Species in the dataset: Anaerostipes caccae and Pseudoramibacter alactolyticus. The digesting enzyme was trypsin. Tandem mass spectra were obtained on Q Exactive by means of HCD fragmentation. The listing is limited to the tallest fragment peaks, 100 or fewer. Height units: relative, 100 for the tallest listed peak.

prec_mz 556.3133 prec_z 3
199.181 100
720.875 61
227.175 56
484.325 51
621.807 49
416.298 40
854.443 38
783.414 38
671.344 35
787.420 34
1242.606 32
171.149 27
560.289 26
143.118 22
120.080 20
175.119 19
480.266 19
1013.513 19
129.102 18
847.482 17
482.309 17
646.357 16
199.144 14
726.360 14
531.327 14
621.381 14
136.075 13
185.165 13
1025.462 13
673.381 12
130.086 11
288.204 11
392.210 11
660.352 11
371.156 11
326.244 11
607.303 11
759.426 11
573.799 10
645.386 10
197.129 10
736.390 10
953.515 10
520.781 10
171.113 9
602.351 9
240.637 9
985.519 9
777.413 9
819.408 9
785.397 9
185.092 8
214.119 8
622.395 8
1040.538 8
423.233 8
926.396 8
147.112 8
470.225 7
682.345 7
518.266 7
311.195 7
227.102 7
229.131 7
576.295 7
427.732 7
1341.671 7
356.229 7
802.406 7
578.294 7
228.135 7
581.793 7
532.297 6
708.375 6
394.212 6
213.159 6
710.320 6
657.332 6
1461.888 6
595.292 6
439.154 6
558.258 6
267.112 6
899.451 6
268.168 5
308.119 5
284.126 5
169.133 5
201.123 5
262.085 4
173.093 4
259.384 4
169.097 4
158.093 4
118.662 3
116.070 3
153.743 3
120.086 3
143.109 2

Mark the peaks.
147.112 -> y1+ +K | 416.298 -> y3+ +LR | 531.327 -> y4+ +D | 646.357 -> y5+ +D | 783.414 -> y6+ +H | 392.210 -> y6++ | 854.443 -> y7+ +A | 427.732 -> y7++ | 953.515 -> y8+ +V | 1040.538 -> y9+ +S | 520.781 -> y9++ | 578.294 -> y10++ +D | 1242.606 -> y11+ +S | 621.807 -> y11++ | 1341.671 -> y12+ +V | 671.344 -> y12++ | 720.875 -> y13++ +V | 777.413 -> y14++ +I | 227.175 -> b2+ +II | 326.244 -> b3+ +V | 129.102 -> y1-H2O+ | 130.086 -> y1-NH3+ | 199.181 -> a2+ | 143.118 -> int(VA-CO) | 171.113 -> int(VA) | 171.149 -> int(VV-CO) | 185.165 -> int(IV-CO) | 199.144 -> int(VV) | 213.159 -> int(IV) | 439.154 -> int(AHDD)

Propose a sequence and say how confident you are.
IIVVSDSVAHDDLRK
Probability: 0.99

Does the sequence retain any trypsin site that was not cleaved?
missed=1; after R14.

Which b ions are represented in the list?
b2 and b3.